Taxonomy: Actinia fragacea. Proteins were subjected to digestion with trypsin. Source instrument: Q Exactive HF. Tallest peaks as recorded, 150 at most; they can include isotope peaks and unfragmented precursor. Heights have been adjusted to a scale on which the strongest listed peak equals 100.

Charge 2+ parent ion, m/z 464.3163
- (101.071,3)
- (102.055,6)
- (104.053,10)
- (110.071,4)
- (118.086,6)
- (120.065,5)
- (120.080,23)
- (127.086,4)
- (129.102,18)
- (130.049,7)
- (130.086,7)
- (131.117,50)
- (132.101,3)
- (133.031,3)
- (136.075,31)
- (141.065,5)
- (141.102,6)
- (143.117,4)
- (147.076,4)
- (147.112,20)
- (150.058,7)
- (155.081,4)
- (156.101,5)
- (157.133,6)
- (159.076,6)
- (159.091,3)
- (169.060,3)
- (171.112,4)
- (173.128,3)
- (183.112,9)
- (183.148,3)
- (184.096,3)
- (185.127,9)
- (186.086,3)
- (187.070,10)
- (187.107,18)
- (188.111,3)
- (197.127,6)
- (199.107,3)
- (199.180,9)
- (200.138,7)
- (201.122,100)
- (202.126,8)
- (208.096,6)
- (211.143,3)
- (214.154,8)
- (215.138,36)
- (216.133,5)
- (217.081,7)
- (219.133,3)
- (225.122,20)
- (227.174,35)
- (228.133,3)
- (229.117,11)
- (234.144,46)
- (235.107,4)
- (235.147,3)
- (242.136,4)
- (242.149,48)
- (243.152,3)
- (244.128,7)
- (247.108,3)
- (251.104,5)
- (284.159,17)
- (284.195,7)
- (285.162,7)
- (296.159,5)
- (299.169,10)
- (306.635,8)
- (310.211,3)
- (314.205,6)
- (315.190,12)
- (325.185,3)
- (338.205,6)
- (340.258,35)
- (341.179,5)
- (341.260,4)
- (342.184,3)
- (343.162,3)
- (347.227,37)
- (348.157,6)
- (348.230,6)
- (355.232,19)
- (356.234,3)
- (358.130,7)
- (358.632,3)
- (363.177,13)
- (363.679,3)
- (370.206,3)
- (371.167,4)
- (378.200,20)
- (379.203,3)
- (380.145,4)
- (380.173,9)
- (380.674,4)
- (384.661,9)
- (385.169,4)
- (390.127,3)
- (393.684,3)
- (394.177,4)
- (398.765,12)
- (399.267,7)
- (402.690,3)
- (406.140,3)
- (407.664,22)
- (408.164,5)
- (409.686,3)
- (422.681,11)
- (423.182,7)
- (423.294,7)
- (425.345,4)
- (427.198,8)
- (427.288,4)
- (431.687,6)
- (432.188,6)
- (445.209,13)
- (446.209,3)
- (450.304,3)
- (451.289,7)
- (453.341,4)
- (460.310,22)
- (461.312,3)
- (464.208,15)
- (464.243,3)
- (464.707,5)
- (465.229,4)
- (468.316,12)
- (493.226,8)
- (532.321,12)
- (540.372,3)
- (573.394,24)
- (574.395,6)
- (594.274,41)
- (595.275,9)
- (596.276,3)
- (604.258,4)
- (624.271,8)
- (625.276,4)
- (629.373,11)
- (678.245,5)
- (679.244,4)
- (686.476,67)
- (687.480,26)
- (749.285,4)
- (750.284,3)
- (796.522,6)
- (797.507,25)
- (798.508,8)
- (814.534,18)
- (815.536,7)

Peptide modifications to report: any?
Negative.

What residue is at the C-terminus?
Lysine, written K.

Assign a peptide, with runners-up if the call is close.
IQLLIISK (almost certain)

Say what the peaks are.
imm Q (101.071), y1-H2O (129.102), y1-NH3 (130.086), y1 (147.112), a2 (214.154), y2-H2O (216.133), b2-NH3 (225.122), y2 (234.144), y2 isotope (235.147), b2 (242.149), b2 isotope (243.152), int. IIS (314.205), b3-NH3 (338.205), int. LLI (340.258), int. LLI isotope (341.260), y3 (347.227), y3 isotope (348.230), b3 (355.232), b3 isotope (356.234), y7-H2O²⁺ (398.765), y7-H2O²⁺ isotope (399.267), int. LIIS (427.288), b4-H2O (450.304), b4-NH3 (451.289), int. LLII (453.341), y4 (460.310), y4 isotope (461.312), b4 (468.316), y5 (573.394), y5 isotope (574.395), y6 (686.476), y6 isotope (687.480), y7-H2O (796.522), y7-NH3 (797.507), y7-NH3 isotope (798.508), y7 (814.534), y7 isotope (815.536)

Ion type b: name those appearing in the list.
b2, b3 and b4.

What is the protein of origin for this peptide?
Uncharacterized protein LOC116307463 (LOC116307463, A0A6P8J9S9, Actinia tenebrosa), residues 8 to 15.

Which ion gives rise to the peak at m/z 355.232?
At m/z 355.232 the ion is b3, which denotes the first 3 residues (IQL), charge 1+.

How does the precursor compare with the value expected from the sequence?
m/z (calc) = 464.3155; error = +1.7 ppm.